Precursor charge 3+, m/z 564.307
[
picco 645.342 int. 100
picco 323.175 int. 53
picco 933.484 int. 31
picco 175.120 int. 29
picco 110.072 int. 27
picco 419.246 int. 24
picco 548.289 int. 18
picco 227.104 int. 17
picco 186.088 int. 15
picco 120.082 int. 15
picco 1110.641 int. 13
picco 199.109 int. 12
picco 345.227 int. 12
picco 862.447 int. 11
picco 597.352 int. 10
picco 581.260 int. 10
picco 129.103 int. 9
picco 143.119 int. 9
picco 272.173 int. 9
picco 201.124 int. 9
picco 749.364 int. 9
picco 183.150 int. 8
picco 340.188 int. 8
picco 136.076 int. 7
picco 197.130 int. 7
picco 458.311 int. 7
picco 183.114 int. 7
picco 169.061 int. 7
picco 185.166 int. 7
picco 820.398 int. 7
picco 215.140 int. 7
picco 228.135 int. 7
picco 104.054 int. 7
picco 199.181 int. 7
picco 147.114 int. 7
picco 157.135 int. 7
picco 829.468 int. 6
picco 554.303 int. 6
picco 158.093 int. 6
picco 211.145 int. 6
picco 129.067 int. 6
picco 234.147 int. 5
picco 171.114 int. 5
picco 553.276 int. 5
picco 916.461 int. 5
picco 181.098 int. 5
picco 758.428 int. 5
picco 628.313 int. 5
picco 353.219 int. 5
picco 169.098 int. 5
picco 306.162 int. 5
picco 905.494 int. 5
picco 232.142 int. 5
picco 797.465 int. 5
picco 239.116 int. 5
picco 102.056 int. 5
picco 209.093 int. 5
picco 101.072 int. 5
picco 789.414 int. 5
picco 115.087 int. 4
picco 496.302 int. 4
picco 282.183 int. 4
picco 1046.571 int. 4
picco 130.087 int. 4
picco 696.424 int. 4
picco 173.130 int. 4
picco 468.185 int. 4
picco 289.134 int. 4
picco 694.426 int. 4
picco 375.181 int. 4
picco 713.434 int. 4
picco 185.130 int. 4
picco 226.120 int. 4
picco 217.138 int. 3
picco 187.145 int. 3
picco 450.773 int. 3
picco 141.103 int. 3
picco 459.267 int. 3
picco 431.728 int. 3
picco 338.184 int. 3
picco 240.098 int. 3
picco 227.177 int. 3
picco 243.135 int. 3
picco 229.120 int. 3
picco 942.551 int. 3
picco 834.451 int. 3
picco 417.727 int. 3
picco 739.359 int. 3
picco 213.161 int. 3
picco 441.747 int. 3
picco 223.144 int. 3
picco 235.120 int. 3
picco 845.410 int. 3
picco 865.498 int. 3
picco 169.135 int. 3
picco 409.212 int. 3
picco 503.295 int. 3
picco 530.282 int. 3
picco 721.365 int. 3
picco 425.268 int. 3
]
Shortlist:
  LNDTHPALAIPELMR | 99%
Mods: none; Monoisotopic mass: 1689.8872 Da; Source protein: Glycogen phosphorylase, liver form (PYGL, P06737); Position in protein: 338-352; Organism: Homo sapiens
Assigned peaks: 645.342 y5, 323.175 y5++, 933.484 b9, 175.120 y1, 110.072 imm(H), 419.246 y3, 548.289 y4, 227.104 int(PE), 1110.641 y10, 199.109 int(PE-CO), 862.447 b8, 749.364 b7, 183.150 int(IP-CO), 340.188 int(IPE), 215.140 int(EL-CO), 228.135 b2, 104.054 imm(M), 157.135 int(AL-CO), 829.468 y7, 158.093 y1-NH3, 211.145 int(IP), 916.461 b9-NH3, 758.428 y6, 628.313 y5-NH3, 353.219 int(PALA), 169.098 int(PA), 306.162 y2, 905.494 a9, 239.116 int(TH), 102.056 imm(E), 209.093 int(PE-H2O), 789.414 y14++, 282.183 int(PAL), 1046.571 b10, 468.185 int(NDTH), 289.134 y2-NH3, 375.181 b7++, 185.130 int(AL), 141.103 int(PA-CO), 431.728 b8++, 243.135 int(EL), 942.551 y8, 834.451 a8, 235.120 int(HP), 530.282 y4-H2O, 721.365 a7

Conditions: Taxon: Homo sapiens. Sample conditions: method: Q Exactive, LC-MS/MS. Fragmentation by HCD.